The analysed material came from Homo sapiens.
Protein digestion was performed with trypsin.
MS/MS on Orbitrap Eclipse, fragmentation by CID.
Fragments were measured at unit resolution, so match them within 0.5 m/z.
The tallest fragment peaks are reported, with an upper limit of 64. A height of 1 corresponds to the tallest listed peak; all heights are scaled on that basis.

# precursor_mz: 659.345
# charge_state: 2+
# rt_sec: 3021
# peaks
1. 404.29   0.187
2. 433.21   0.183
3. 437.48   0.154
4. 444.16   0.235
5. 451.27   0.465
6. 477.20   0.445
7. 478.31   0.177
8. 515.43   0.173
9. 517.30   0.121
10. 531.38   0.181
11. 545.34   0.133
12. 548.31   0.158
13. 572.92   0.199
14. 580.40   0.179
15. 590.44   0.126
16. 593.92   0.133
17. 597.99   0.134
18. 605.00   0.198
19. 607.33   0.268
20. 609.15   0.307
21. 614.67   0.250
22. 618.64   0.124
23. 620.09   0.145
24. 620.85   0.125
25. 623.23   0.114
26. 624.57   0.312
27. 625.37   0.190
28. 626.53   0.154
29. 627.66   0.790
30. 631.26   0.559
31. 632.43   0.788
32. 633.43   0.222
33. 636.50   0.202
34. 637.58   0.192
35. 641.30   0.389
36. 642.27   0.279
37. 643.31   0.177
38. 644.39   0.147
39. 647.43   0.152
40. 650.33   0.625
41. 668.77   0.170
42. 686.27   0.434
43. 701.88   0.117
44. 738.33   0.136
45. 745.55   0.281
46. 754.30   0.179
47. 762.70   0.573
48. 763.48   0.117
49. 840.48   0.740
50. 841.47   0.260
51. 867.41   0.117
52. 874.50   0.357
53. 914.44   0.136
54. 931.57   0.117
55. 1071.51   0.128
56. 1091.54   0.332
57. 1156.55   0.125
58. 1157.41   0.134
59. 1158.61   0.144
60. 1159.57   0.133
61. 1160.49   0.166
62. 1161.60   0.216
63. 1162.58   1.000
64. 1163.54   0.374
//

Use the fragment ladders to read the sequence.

The precursor's neutral mass is 1316.675 Da, given m/z 659.345 and charge 2+.

The y ladder begins at 19.018 (water plus a proton) and is read from the C-terminus:
y? 444.16: +425.14 = residues left unassigned
y? 686.27: +242.11 = tentatively E + L/I, or N + Q, order unknown
y? 914.44: +228.17 = tentatively D + L/I, or E + V, or M + P, or N + N, order unknown
End of the y ladder to MH+: 403.24 = V with the terminal +304.21

b ladder as read from the N-terminus, with a proton (1.007) as the base:
b1 404.29: +403.28 = V with the terminal +304.21
b2 517.30: +113.01 = L/I
b3 632.43: +115.13 = D
b4 745.55: +113.12 = L/I
b5 874.50: +128.95 = E
b6 931.57: +57.07 = G
b7 1091.54: +159.97 = C(+57.02)
b8 1162.58: +71.04 = A
Gap from the last b ion to MH+ - H2O: 137.09 = H

With a calculated mass of 1316.672 Da, [TMTpro]-VIDIEGC[Carbamidomethyl]AH is the matched peptide. These steps cannot tell L from I.

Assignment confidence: high
Assignments:
b1 404.29
y4 444.16
b2 517.30
b3 632.43
b3 M+1 633.43
parent-H2O^2 650.33
y6 686.27
b4 745.55
b5 874.50
y8 914.44
b6 931.57
b7 1091.54
b8 1162.58
b8 M+1 1163.54